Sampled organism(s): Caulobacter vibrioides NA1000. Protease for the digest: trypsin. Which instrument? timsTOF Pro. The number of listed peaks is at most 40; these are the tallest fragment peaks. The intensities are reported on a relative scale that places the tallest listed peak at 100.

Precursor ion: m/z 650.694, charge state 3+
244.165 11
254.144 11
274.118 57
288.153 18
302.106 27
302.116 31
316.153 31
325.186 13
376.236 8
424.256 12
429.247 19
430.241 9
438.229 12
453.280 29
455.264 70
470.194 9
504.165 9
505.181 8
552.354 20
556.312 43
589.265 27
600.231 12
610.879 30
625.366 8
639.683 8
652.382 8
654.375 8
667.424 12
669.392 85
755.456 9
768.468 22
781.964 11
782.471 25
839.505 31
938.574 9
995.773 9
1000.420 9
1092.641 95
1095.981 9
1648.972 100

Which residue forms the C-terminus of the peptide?
K = lysine.

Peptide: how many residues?
Length: 18 residues.

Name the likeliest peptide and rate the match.
DWSDLIKPGVAVITPNPK, 99%

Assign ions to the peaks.
244.17 y(2)
455.26 y(4)
556.31 y(5)
669.39 y(6)
768.47 y(7)
839.51 y(8)
938.57 y(9)
1092.64 y(11)
610.88 y(12)^2
667.42 y(13)^2
1648.97 y(16)
302.12 b(2)
274.12 a(2)
316.15 int SDL
424.26 int PGVAV

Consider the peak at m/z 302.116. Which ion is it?
m/z 302.116, ion b(2), the first 2 residues (DW), charge 1+.

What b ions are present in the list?
b2.

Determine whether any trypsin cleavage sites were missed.
None present.

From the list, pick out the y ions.
y2, y4, y5, y6, y7, y8, y9, y11, y12, y13 and y16.